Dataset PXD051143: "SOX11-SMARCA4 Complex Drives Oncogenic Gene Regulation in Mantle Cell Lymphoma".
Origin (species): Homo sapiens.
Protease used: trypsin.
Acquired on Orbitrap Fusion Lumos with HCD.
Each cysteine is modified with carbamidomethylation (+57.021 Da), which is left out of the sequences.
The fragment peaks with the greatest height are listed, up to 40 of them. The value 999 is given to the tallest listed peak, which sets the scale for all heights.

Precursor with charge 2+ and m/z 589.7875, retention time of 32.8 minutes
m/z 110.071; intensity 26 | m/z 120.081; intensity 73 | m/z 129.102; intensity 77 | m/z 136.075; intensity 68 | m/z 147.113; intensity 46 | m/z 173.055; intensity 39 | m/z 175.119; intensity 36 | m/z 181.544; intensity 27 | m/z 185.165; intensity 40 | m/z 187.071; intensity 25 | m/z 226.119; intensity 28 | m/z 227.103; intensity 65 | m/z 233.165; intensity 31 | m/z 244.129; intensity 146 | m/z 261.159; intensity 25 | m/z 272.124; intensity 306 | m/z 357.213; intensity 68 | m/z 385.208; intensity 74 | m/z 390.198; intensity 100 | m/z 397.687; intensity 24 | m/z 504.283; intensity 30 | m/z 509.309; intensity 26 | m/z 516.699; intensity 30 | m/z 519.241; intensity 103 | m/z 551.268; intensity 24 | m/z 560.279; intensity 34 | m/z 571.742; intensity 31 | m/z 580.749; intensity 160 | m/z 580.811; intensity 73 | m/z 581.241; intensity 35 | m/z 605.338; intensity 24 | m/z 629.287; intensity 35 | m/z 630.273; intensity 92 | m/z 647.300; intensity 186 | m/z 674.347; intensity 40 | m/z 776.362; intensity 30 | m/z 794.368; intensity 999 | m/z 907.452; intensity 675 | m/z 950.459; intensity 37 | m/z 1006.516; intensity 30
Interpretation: N[+0.9840]GVIFQEGGEK, probability 98%
PTMs: deamidation on N1; Formula: C51H79N13O19; Error: -0.9 ppm; Share of listed intensity explained: 79%; Bond coverage: 7 of 10; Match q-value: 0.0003; From protein: THO complex subunit 2 (THOC2, Q8NI27); Protein positions: 751-761; Observed mass: 1177.560 Da; Order not shown by the fragments: N1-G2, G8-E10
Marked peaks: imm F (120.08); y1-H2O (129.10); y1 (147.11); b2 (173.06); int. EG (187.07); int. IF-CO (233.17); a3 (244.13); int. IF (261.16); b3 (272.12); a4 (357.21); b4 (385.21); y4 (390.20); y7²⁺ (397.69); y5 (519.24); y6-H2O (629.29); y6-NH3 (630.27); y6 (647.30); y7-H2O (776.36); y7 (794.37); y8 (907.45); y9 (1006.52)